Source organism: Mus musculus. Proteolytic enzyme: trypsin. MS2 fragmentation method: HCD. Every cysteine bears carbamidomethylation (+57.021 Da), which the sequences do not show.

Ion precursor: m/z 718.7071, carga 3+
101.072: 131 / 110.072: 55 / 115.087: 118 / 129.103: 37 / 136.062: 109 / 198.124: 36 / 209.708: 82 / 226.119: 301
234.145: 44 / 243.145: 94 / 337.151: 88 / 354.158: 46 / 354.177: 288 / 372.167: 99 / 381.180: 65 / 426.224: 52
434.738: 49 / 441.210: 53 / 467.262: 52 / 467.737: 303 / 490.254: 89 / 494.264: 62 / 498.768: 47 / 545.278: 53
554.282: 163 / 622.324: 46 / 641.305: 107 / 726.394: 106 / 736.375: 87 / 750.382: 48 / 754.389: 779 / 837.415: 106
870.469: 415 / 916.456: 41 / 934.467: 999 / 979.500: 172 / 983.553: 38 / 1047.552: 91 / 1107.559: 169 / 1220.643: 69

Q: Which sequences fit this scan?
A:
1) FSHPTALPQQLPSQQLM[+15.9949]SK (confidence 99%)

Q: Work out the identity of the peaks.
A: 234.15 y2 +SK | 381.18 y3 +M[+15.9949] | 494.26 y4 +L | 622.32 y5 +Q | 750.38 y6 +Q | 837.42 y7 +S | 934.47 y8 +P | 467.74 y8^2+ | 1047.55 y9 +L | 372.17 b3 +FSH | 641.31 b6 +PTA | 754.39 b7 +L | 426.22 b8^2+ +P | 979.50 b9 +Q | 490.25 b9^2+ | 1107.56 b10 +Q | 554.28 b10^2+ | 1220.64 b11 +L | 129.10 y1-18 | 870.47 y8-64 | 916.46 y8-18 | 983.55 y9-64 | 354.16 b3-18 | 736.38 b7-18 | 545.28 b10-18^2+ | 726.39 a7 | 198.12 int PQ-28 | 226.12 int PQ | 354.18 int PQQ | 441.21 int PSQQ | 467.26 int LPQQ | 101.07 imm. Q | 110.07 imm. H

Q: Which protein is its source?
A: La-related protein 1 (Larp1, Q6ZQ58), residues 556 to 574.